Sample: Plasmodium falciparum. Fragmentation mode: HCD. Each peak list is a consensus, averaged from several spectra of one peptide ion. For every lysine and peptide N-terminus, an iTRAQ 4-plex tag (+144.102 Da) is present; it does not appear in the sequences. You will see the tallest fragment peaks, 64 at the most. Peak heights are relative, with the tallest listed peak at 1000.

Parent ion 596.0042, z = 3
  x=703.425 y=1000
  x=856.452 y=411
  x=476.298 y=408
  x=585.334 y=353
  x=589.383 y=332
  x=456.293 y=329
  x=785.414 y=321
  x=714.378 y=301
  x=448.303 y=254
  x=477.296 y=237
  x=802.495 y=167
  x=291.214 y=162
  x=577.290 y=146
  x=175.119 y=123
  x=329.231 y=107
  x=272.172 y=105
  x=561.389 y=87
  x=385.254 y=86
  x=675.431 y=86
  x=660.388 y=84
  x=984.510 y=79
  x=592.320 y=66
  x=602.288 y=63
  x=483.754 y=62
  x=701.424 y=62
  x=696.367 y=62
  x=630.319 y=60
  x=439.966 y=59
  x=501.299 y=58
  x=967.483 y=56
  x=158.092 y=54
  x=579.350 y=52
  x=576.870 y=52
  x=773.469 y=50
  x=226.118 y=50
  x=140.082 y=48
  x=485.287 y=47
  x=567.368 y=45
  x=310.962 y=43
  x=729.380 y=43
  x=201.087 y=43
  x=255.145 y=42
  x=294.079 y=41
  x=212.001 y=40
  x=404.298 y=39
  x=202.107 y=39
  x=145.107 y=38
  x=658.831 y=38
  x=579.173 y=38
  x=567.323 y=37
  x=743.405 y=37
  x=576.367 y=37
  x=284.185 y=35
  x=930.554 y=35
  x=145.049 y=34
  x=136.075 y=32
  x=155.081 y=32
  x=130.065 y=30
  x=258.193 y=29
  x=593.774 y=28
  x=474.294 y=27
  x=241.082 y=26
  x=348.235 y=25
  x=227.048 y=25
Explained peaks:
b5: 703.425
y8: 856.452
b3: 476.298
y5: 585.334
b4: 589.383
y4: 456.293
y7: 785.414
y6: 714.378
a3: 448.303
b3+i: 477.296
b6: 802.495
y1: 175.119
b2: 329.231
y2: 272.172
a4: 561.389
y3: 385.254
a5: 675.431
y9: 984.510
y9-H2O²⁺: 483.754
y6-H2O: 696.367
y9-NH3: 967.483
y1-NH3: 158.092
int. AE: 201.087
y2-NH3: 255.145
tag ion: 145.107
y5-H2O: 567.323
b7: 930.554
b1: 258.193
Hits: {"LAFLNVQAAEEALPR": "99%"}
Modified residues: only the fixed ones
Formula: C78[13C]3H132N21[15N]O23
Calculated mass: 1784.9907 Da
Order taken from the database: none